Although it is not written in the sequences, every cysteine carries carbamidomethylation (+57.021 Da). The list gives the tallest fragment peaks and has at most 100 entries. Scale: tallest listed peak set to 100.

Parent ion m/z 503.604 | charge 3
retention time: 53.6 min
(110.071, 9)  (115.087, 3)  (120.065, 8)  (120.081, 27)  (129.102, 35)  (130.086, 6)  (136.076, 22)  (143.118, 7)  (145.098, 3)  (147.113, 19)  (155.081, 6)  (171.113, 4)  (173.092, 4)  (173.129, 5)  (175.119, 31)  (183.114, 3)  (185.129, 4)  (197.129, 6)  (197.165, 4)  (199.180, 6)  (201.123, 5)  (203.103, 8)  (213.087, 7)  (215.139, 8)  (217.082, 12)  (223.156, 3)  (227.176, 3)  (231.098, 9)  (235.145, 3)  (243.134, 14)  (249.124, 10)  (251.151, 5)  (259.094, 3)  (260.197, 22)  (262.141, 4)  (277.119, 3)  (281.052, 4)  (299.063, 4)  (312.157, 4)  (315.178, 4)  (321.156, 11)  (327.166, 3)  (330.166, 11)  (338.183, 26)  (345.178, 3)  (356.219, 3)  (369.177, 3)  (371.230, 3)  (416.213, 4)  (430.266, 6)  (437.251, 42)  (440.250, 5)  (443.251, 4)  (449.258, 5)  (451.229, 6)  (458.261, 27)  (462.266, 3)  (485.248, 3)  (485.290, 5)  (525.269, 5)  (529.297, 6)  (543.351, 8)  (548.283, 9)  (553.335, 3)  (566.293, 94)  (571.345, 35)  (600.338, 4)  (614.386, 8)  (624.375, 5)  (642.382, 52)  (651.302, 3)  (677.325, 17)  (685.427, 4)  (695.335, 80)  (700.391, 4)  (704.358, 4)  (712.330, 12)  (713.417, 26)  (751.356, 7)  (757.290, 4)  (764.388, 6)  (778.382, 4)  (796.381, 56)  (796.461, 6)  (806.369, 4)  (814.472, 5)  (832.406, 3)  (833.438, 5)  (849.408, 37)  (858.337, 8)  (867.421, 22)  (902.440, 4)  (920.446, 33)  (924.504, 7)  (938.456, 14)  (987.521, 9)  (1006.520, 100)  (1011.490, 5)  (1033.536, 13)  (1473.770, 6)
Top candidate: KSEILAATEEVYR - almost certain, 99%
PTMs: none
Chemical formula: C66H109N17O23
Backbone bonds with an ion: 10 of 12
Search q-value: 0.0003
Measured neutral mass: 1507.790 Da
Assignments: 136.076 (Imm-Y); 173.092 (b(3)(2+)); 175.119 (y(1)); 185.129 (internal LA); 199.180 (internal IL-28); 203.103 (internal TE-28); 213.087 (internal TE-18); 215.139 (internal EI-28); 217.082 (internal SE); 227.176 (internal IL); 231.098 (internal TE); 243.134 (internal EI); 259.094 (internal EE); 312.157 (internal SEI-18); 321.156 (y(2)-17); 327.166 (b(3)-18); 330.166 (internal SEI); 338.183 (y(2)); 345.178 (b(3)); 356.219 (internal EIL); 430.266 (a(4)); 437.251 (y(3)); 440.250 (b(4)-18); 443.251 (internal SEIL); 458.261 (b(4)); 543.351 (a(5)); 548.283 (y(4)-18); 553.335 (b(5)-18); 566.293 (y(4)); 571.345 (b(5)); 614.386 (a(6)); 624.375 (b(6)-18); 642.382 (b(6)); 677.325 (y(5)-18); 685.427 (a(7)); 695.335 (y(5)); 713.417 (b(7)); 796.381 (y(6)); 796.461 (b(8)-18); 814.472 (b(8)); 849.408 (y(7)-18); 867.421 (y(7)); 920.446 (y(8)-18); 938.456 (y(8)); 1033.536 (y(9)-18)

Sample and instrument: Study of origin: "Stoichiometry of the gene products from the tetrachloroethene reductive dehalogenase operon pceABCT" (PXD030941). enzyme=trypsin. Instrument = Orbitrap Exploris 480.